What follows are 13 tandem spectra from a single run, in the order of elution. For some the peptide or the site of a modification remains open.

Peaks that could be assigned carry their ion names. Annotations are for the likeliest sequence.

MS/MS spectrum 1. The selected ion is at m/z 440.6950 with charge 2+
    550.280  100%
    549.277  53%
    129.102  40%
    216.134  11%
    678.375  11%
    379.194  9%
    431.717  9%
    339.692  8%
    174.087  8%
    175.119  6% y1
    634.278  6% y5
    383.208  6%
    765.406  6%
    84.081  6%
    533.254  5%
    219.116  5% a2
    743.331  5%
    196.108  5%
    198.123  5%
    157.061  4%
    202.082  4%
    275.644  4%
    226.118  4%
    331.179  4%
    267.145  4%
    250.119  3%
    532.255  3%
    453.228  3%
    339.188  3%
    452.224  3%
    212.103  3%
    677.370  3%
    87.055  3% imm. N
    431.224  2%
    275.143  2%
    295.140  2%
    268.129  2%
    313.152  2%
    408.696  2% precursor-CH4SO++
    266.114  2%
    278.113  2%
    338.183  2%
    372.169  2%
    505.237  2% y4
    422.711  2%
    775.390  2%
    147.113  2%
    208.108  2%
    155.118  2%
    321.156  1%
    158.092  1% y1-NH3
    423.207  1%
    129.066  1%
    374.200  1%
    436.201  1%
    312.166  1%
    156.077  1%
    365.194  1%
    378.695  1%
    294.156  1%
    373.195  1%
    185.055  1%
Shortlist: {"M[Oxidation]VEENSR": "90%"}
Chemical formula: C33H57N11O15S
Matched intensity: 6%
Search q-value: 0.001
Order not fixed by the main ion series: M1-V2, E4-S6

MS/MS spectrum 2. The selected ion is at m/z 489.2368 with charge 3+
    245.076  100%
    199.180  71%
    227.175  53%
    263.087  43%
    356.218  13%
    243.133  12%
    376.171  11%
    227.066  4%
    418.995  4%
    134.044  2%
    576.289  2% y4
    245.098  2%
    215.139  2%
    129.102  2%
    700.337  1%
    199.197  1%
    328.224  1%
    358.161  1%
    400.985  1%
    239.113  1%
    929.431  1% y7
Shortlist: {"GQTHIESHNWTR": "60%", "other": "40%"}

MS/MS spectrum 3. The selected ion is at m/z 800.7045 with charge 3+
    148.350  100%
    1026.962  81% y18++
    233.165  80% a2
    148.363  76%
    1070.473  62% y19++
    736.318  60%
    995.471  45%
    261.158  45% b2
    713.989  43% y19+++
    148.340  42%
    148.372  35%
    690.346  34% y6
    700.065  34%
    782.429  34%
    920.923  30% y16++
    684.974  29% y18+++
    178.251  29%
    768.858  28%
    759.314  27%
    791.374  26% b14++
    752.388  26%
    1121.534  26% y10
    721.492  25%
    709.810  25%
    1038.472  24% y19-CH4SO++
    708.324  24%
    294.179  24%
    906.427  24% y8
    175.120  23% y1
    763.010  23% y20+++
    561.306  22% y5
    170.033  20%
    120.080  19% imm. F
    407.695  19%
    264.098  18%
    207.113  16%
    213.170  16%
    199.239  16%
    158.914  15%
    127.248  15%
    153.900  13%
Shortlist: {"IFSPDSEKDM[Oxidation]LTNSEEGSNKR": "90%"}
Chemical formula: C98H158N28O40S
Matched intensity: 43%
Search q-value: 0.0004
Order not fixed by the main ion series: P4-D5, S6-L11, T12-N13, G17-K20

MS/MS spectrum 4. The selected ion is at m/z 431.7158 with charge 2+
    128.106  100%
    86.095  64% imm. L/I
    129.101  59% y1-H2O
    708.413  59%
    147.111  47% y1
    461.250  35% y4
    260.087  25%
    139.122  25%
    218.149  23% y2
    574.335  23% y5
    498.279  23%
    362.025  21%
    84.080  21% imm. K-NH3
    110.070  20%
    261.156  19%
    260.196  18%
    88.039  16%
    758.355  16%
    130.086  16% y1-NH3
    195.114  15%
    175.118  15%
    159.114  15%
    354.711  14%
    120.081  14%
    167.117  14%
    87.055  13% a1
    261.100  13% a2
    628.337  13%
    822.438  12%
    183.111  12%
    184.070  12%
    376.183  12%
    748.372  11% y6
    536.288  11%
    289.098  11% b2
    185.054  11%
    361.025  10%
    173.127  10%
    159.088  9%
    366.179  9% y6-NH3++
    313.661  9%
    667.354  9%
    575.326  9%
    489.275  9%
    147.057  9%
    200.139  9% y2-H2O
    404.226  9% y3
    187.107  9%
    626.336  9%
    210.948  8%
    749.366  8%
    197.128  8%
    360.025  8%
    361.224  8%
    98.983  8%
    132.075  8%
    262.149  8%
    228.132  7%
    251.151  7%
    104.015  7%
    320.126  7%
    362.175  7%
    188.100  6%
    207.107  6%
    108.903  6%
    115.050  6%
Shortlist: {"NC[+71.0371]IGWAK": "90%"}

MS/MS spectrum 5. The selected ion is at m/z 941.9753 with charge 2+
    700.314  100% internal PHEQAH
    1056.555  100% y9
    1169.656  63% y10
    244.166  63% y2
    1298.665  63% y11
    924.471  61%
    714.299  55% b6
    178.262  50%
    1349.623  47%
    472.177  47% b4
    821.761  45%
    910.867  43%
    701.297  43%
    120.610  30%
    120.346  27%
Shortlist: {"NNQDLELLPHEQAHPK": "90%"}
Chemical formula: C81H127N25O27
Matched intensity: 59%
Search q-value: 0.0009
Order not fixed by the main ion series: N1-D4, L8-H14, P15-K16

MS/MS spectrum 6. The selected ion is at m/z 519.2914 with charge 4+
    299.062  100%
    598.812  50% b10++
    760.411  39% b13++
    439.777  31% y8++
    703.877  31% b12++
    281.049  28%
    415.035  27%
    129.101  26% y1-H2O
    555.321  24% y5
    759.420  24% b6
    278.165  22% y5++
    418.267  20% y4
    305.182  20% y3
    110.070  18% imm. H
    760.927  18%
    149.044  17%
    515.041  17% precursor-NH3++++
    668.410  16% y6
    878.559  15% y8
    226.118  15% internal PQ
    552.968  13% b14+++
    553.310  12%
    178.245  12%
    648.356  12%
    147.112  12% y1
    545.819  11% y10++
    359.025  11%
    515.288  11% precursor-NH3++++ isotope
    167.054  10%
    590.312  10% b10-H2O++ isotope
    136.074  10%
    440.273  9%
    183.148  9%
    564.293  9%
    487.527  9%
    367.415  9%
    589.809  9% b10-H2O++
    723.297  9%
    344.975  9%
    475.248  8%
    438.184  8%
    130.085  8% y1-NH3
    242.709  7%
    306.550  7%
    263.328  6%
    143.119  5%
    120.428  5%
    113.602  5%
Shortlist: {"EFRPTKPQPDPLLHIASK": "90%"}
Chemical formula: C95H152N26O26
Matched intensity: 54%
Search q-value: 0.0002
Order not fixed by the main ion series: E1-K6, P7-Q8, P9-D10, P11-L12, A16-S17

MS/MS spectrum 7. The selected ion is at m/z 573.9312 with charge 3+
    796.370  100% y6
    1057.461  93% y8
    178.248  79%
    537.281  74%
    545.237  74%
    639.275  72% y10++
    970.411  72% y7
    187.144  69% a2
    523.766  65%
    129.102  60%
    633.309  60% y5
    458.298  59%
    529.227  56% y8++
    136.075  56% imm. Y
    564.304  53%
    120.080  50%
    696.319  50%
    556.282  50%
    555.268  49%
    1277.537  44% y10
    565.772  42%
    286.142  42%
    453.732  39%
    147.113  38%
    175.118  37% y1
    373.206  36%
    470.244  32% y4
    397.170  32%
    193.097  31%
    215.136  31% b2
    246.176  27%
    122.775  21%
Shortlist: {"ITDLGYSC[+71.0371]YYSHAR": "90%"}

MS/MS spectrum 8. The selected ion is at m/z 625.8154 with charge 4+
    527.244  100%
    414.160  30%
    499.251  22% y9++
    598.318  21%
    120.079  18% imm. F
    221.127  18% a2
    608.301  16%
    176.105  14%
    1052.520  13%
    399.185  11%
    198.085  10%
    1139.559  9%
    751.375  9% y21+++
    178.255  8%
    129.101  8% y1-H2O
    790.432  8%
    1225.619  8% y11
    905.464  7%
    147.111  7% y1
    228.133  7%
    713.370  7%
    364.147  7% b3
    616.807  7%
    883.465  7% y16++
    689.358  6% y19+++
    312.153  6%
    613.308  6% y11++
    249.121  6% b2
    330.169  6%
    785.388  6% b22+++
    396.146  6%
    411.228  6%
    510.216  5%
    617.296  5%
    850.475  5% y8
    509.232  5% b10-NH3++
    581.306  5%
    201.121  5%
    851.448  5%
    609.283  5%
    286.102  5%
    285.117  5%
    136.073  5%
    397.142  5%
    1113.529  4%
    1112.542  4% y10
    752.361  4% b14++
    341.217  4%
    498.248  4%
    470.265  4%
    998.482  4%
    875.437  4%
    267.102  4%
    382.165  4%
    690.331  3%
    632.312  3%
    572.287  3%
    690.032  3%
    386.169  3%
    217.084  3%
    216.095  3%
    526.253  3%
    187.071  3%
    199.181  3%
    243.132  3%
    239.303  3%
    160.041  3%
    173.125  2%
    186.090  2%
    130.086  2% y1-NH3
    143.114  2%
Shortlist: {"FTDAGDKPTTQIIDM[Oxidation]GPHEIGIK": "90%"}
Chemical formula: C109H174N28O37S
Matched intensity: 26%
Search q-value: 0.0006
Order not fixed by the main ion series: F1-T2, G5-K7, P8-I12, G16-I22

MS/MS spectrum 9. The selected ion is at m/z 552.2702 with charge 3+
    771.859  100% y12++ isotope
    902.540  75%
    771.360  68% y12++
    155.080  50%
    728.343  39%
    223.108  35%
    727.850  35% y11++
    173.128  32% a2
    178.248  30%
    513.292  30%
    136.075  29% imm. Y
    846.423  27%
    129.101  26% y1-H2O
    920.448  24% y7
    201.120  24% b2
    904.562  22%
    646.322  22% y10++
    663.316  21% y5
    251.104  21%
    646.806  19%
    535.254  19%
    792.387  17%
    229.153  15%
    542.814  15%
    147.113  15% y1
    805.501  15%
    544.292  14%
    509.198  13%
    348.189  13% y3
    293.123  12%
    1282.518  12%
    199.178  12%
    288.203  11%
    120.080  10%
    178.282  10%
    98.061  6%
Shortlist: {"ISYEEIEKWESNK": "99%"}
Chemical formula: C74H111N17O26
Matched intensity: 44%
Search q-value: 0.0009
Order not fixed by the main ion series: E4-I6, E7-K8, W9-E10, S11-N12

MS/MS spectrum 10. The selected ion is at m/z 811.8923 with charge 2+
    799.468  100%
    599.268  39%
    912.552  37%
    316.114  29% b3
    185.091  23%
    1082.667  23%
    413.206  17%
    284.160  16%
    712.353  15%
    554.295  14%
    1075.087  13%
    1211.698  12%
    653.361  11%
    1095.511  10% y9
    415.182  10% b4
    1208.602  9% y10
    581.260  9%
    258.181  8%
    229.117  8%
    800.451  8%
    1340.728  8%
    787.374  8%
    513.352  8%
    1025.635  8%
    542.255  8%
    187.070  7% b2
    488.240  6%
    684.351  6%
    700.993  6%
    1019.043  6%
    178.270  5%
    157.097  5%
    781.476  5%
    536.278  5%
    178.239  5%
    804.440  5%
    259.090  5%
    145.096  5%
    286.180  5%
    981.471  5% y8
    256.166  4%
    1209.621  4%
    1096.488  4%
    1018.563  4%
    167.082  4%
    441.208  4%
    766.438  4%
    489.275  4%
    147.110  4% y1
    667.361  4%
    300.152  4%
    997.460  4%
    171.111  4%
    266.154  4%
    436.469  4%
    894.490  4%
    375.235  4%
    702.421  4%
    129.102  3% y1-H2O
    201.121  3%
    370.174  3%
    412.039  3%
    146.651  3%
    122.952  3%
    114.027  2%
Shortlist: {"DAEVLNC[+71.0371]MTTVVEK": "90%"}

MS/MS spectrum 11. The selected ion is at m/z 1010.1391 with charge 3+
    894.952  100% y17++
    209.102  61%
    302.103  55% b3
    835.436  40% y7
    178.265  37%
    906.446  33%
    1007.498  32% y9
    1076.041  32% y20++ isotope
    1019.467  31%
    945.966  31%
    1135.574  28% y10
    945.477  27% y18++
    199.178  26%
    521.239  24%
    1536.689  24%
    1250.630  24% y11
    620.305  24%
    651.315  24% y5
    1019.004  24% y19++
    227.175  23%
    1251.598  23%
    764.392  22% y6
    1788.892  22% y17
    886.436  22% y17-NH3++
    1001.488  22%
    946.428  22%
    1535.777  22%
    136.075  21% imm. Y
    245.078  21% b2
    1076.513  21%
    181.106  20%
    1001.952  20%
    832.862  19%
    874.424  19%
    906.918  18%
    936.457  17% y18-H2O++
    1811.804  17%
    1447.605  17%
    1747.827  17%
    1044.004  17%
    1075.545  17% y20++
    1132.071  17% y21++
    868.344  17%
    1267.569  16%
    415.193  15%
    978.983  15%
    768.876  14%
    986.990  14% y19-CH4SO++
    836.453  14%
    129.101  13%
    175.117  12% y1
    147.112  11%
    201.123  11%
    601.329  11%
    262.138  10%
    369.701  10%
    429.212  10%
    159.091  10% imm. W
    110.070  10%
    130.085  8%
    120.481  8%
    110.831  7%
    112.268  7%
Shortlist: {"DEGYDWLIM[Oxidation]TPGVGLDDKGDALGQQYR": "99%"}
Chemical formula: C132H198N34O46S
Matched intensity: 42%
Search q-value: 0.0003
Order not fixed by the main ion series: D1-E2, Y4-W6, P11-D16, G19-D20, G23-Y26

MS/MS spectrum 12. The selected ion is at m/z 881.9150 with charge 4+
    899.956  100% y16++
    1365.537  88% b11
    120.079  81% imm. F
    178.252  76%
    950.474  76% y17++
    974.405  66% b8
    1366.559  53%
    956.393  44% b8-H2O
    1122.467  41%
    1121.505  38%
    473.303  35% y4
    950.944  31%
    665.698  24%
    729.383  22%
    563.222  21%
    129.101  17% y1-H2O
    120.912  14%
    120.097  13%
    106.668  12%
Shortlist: {"DRLEEDESFEDFLTPQTEFHTDAIADLNVK": "60%", "other": "40%"}

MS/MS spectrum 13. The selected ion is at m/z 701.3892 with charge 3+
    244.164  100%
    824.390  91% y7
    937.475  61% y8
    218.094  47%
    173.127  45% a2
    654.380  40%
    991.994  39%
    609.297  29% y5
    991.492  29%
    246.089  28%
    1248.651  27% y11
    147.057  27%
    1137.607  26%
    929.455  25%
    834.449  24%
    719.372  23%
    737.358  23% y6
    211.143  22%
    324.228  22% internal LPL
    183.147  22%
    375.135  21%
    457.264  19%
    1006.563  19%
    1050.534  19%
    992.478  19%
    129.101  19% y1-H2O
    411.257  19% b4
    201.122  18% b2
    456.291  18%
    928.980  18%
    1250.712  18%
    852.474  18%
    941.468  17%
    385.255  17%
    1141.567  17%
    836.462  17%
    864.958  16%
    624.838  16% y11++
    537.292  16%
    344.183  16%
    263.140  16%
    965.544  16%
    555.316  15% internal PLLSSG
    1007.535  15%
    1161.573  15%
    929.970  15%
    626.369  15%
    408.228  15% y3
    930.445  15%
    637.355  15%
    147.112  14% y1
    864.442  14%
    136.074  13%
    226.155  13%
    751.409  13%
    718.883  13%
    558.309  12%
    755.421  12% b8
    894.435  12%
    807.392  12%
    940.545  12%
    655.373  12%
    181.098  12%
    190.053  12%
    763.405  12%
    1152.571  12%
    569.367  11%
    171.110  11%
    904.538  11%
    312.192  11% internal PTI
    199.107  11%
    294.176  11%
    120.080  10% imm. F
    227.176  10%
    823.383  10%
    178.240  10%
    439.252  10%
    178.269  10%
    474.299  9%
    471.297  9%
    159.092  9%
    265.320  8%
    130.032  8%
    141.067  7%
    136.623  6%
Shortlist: {"SLPLLSSGVPTIISQSNFNK": "99%"}
Chemical formula: C94H156N24O30
Matched intensity: 27%
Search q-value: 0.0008
Order not fixed by the main ion series: S1-L2, P3-L4, L5-G8, P10-I12, S16-N17, F18-N19

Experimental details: Experimental condition: organism: Saccharomyces cerevisiae. Enzymatic digestion was performed using trypsin. Fragmentation was carried out by HCD.